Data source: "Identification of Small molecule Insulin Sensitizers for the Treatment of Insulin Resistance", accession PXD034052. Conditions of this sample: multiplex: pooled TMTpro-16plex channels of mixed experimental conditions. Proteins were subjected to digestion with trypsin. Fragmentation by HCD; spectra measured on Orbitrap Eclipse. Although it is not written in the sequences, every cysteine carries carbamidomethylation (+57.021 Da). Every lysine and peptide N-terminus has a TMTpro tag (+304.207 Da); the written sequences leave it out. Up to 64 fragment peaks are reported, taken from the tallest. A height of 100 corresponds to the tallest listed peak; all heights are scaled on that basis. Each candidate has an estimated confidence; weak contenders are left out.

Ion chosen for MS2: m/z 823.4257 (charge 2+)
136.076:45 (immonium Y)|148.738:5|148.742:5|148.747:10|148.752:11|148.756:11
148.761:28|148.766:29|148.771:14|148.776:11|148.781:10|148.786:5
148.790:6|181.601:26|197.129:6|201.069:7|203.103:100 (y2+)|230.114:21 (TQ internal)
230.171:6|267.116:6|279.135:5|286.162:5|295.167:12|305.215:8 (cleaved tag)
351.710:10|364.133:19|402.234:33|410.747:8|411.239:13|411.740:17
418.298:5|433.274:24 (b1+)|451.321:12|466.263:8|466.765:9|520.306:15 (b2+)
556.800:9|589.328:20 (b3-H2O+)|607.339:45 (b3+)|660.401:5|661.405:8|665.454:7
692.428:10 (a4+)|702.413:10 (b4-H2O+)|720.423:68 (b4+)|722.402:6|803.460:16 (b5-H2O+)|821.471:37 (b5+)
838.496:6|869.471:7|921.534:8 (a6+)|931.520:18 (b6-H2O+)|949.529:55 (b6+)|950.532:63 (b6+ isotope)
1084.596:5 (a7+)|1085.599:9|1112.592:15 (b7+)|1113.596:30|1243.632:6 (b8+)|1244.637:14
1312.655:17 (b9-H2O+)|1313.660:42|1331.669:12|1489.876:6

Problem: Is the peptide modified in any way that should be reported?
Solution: Nope.

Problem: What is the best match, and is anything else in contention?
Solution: QSSLTQYMSIPS
Match confidence: firm, 99%

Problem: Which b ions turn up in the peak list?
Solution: b1, b2, b3, b4, b5, b6, b7 and b8.

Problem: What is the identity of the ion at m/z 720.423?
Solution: m/z 720.423 represents b4+, namely the first 4 residues (QSSL), charge 1+.